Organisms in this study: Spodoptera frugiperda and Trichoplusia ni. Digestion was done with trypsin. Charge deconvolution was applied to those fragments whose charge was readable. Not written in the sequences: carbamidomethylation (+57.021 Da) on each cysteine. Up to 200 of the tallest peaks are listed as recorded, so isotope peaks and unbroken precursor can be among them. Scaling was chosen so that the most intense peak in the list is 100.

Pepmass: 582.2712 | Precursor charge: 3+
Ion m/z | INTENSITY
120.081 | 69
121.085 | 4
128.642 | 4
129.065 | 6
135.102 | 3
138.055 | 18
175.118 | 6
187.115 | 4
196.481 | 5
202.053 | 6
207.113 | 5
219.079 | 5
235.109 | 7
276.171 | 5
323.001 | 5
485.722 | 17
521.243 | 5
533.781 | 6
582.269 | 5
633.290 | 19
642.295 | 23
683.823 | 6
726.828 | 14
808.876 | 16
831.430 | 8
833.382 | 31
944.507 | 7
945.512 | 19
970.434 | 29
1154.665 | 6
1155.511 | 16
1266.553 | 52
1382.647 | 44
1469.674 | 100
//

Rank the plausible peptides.
GAFSVQNAHNDEQATR
Posterior probability: 99%

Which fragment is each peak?
175.118 [y1], 276.171 [y2], 833.382 [y7], 970.434 [y8], 485.722 [y8++], 521.243 [y9++], 1155.511 [y10], 642.295 [y11++], 1382.647 [y12], 1469.674 [y13], 808.876 [y14++], 129.065 [b2], 1266.553 [y11-NH3], 633.290 [y11-H2O++], 726.828 [y13-NH3++], 582.269 [parent+++], 207.113 [FS-CO internal], 235.109 [FS internal], 120.081 [immonium F], 121.085 [immonium F isotope]